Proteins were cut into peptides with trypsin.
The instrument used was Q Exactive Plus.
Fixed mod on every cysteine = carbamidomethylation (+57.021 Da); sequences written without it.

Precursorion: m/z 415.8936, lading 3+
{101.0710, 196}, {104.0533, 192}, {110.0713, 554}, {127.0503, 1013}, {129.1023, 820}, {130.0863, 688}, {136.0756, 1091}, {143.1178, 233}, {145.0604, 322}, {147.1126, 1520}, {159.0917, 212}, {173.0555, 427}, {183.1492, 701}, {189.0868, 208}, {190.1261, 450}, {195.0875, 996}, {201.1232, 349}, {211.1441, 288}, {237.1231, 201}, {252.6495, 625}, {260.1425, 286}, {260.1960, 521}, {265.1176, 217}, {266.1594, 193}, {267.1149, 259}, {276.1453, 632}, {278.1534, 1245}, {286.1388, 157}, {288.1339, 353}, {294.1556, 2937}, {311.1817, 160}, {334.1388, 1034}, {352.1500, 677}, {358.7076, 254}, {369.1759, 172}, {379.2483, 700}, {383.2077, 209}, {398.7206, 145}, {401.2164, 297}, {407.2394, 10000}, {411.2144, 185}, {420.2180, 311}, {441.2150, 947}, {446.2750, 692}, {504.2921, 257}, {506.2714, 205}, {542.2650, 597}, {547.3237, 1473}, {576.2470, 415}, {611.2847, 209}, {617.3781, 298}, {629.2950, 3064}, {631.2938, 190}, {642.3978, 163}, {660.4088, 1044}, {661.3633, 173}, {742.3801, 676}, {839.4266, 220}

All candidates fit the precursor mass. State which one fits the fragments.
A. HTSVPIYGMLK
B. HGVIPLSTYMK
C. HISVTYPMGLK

Final answer: B, HGVIPLSTYMK.

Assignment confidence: firm
Fragment assignments:
104.0533 imm M
110.0713 imm H
129.1023 y1-H2O+
130.0863 y1-NH3+
136.0756 imm Y
147.1126 y1+
183.1492 internal-IP-CO
189.0868 internal-ST
195.0875 b2+
201.1232 internal-LS
211.1441 internal-IP
237.1231 internal-TY-CO
252.6495 b5++
260.1425 y2-H2O+
265.1176 internal-TY
266.1594 a3+
276.1453 b3-H2O+
278.1534 y2+
294.1556 b3+
334.1388 internal-STY-H2O
352.1500 internal-STY
407.2394 b4+
411.2144 y7-H2O++
420.2180 y7++
441.2150 y3+
504.2921 b5+
542.2650 y4+
611.2847 y5-H2O+
617.3781 b6+
629.2950 y5+
742.3801 y6+
839.4266 y7+